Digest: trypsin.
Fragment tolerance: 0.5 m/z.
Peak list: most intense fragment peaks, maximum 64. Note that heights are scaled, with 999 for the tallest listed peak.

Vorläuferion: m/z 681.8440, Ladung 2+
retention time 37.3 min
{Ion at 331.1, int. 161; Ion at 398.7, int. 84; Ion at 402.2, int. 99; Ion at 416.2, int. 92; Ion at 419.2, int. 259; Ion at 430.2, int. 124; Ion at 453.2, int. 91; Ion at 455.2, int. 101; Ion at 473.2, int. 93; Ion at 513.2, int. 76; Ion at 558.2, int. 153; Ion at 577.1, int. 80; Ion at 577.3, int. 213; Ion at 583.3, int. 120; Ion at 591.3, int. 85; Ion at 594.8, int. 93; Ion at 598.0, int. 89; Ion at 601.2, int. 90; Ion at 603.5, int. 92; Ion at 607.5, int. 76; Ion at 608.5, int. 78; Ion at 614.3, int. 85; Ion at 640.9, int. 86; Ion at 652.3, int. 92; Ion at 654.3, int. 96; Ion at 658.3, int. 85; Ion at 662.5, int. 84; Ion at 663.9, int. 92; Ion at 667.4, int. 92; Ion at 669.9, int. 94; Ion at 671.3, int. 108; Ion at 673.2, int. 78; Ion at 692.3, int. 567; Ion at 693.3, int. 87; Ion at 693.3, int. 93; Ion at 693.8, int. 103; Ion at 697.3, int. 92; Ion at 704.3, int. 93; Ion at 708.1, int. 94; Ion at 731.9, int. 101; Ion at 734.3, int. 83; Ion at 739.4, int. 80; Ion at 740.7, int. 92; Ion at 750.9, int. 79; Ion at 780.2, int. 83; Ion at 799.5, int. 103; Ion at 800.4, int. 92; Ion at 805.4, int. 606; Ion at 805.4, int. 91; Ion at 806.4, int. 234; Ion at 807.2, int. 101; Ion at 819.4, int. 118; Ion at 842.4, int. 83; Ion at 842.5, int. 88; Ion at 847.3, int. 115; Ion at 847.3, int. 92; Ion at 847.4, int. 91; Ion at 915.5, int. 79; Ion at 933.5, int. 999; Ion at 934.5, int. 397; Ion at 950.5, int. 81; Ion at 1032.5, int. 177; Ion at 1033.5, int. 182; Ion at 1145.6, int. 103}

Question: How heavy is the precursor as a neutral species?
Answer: It is 1361.673 Da, since (m/z − 1.00728) × 2 gives that value.

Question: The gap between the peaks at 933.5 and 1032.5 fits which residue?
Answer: The gap equals 99.0 and corresponds to valine (V), which has a residue mass of 99.1.

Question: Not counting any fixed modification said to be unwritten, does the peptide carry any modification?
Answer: Yes, the peptide carries carbamidomethylation on C2.

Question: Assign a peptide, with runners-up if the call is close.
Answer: GC(cam)IVQIDGTPFR, very strong, 99%

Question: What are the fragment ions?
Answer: y3 at 419.2, y5 at 577.3, y6 at 692.3, y7 at 805.4, y8 at 933.5, y9 at 1032.5, y10 at 1145.6, b3 at 331.1, b4 at 430.2, b5 at 558.2, b6 at 671.3, y8-H2O at 915.5, b6-NH3 at 654.3, a4 or y3-NH3 at 402.2, y6 M+1 at 693.3, y8 M+1 at 934.5

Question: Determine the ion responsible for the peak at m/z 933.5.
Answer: m/z 933.5 is y8: the last 8 residues (QIDGTPFR), charge 1+.

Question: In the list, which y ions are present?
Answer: y3, y5, y6, y7, y8, y9 and y10.

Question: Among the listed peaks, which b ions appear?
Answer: b3, b4, b5 and b6.